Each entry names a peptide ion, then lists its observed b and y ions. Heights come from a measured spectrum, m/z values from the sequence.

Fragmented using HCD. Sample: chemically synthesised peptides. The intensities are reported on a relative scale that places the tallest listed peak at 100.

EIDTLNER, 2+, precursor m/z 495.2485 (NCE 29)
175.1190 = 14 <y1>
243.1339 = 10 <b2>
266.1479 = 2 <y4 2+>
304.1616 = 15 <y2>
316.6718 = 4 <y5 2+>
358.1609 = 1 <b3>
374.1852 = 3 <y6 2+>
418.2045 = 83 <y3>
459.2086 = 1 <b4>
531.2885 = 63 <y4>
632.3362 = 44 <y5>
747.3632 = 100 <y6>
860.4472 = 2 <y7>

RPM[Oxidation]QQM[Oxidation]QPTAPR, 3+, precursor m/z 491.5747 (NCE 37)
175.1190 = 6 <y1>
254.1611 = 34 <b2>
265.1312 = 5 <b4 2+>
271.1583 = 8 <y5 2+>
272.1717 = 13 <y2>
329.1605 = 9 <b5 2+>
343.2088 = 10 <y3>
401.1966 = 11 <b3>
402.6782 = 7 <b6 2+>
444.2565 = 22 <y4>
529.2551 = 18 <b4>
541.3093 = 100 <y5>
657.3137 = 29 <b5>
669.3679 = 11 <y6>
804.3491 = 8 <b6>
816.4033 = 2 <y7>
932.4077 = 1 <b7>

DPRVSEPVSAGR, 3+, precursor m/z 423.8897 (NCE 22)
175.1190 = 1 <y1>
195.6084 = 5 <y4 2+>
232.1404 = 4 <y2>
278.1479 = 2 <b5 2+>
293.6690 = 54 <y6 2+>
303.1775 = 9 <y3>
342.6692 = 8 <b6 2+>
390.2096 = 100 <y4>
391.1956 = 50 <b7 2+>
440.7298 = 5 <b8 2+>
468.2565 = 4 <b4>
484.2458 = 2 <b9 2+>
489.2780 = 14 <y5>
555.2885 = 4 <b5>
586.3307 = 22 <y6>
684.3311 = 44 <b6>
781.3839 = 2 <b7>
880.4523 = 1 <b8>

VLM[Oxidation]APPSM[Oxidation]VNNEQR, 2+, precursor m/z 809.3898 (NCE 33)
175.1190 = 2 <y1>
213.1598 = 10 <b2>
303.1775 = 6 <y2>
360.1952 = 29 <b3>
431.2323 = 7 <b4>
432.2201 = 2 <y3>
528.2850 = 2 <b5>
545.7509 = 7 <y9 2+>
546.2631 = 4 <y4>
594.2773 = 100 <y10 2+>
629.7959 = 4 <y11 2+>
660.3060 = 5 <y5>
759.3744 = 4 <y6>
906.4098 = 2 <y7>
993.4418 = 2 <y8>
1090.4946 = 14 <y9>
1187.5474 = 46 <y10>
1258.5845 = 13 <y11>
1405.6199 = 1 <y12>

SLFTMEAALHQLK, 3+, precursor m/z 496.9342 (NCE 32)
147.1128 = 25 <y1>
201.1234 = 100 <b2>
260.1969 = 16 <y2>
263.1608 = 4 <y4 2+>
319.7029 = 4 <y5 2+>
348.1918 = 7 <b3>
355.2214 = 6 <y6 2+>
388.2554 = 27 <y3>
390.7400 = 18 <y7 2+>
449.2395 = 2 <b4>
455.2613 = 18 <y8 2+>
520.7815 = 67 <y9 2+>
525.3143 = 70 <y4>
571.3054 = 65 <y10 2+>
638.3984 = 43 <y5>
644.8395 = 50 <y11 2+>
701.3816 = 1 <y12 2+>
709.4355 = 57 <y6>
780.4727 = 92 <y7>
909.5153 = 84 <y8>
1040.5558 = 53 <y9>
1141.6034 = 11 <y10>

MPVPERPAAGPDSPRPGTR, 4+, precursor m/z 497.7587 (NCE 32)
175.1190 = 2 <y1>
229.1005 = 3 <b2>
328.1689 = 7 <b3>
385.7170 = 23 <y7 2+>
430.2408 = 1 <y4>
478.9235 = 2 <y14 3+>
521.9377 = 1 <y15 3+>
554.2886 = 100 <y16 3+>
587.3115 = 23 <y17 3+>
591.3047 = 1 <y12 2+>
619.6624 = 68 <y18 3+>
639.8311 = 6 <y13 2+>
830.9293 = 2 <y16 2+>

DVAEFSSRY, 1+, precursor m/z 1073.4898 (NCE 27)
215.1026 = 4 <b2>
286.1397 = 6 <b3>
415.1823 = 16 <b4>
425.2143 = 7 <y3>
512.2463 = 4 <y4>
562.2507 = 8 <b5>
649.2828 = 9 <b6>
659.3148 = 37 <y5>
892.4159 = 24 <b8>
958.4629 = 100 <y8>